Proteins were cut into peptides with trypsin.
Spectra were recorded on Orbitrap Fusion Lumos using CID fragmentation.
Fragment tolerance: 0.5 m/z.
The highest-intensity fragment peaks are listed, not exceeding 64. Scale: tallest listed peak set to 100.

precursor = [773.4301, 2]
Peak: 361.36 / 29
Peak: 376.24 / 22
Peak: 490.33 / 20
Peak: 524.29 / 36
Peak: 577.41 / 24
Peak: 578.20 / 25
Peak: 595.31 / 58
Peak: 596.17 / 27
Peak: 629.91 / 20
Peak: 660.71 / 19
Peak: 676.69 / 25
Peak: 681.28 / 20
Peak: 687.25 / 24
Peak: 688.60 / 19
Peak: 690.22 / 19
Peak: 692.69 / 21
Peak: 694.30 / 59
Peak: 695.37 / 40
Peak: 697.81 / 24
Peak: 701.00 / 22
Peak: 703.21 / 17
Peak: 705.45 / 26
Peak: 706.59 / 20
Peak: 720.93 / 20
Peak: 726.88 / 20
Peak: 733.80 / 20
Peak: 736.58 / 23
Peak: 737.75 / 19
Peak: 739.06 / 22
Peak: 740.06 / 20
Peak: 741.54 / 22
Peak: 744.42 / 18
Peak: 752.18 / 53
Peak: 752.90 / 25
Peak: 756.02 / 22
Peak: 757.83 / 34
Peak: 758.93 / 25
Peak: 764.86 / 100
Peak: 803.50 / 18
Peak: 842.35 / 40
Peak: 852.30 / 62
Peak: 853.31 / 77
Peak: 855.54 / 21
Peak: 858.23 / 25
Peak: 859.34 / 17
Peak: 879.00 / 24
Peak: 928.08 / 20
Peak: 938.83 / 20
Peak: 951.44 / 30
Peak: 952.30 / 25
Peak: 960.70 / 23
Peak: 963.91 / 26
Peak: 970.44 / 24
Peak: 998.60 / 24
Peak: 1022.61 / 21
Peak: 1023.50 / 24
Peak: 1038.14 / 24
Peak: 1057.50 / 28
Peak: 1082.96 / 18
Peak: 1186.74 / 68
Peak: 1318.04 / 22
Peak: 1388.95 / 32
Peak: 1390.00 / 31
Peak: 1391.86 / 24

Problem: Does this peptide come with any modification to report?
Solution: Yes, specifically a TMT 6/10/11-plex tag on the N-terminus and a TMT 6/10/11-plex tag on K10.

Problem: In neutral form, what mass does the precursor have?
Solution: 1544.846 Da. Working: subtract the proton mass 1.00728 from the m/z, then multiply by 2.

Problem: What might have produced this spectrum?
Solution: [+229.1629]-MYAVFQSGGK[+229.1629] [0.99]

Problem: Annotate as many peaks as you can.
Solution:
- 361.36: b1
- 376.24: y1
- 490.33: y3
- 524.29: b2
- 577.41: y4
- 595.31: b3
- 596.17: b3 iso1
- 694.30: b4
- 705.45: y5
- 764.86: p-H2O++
- 852.30: y6
- 951.44: y7
- 1022.61: y8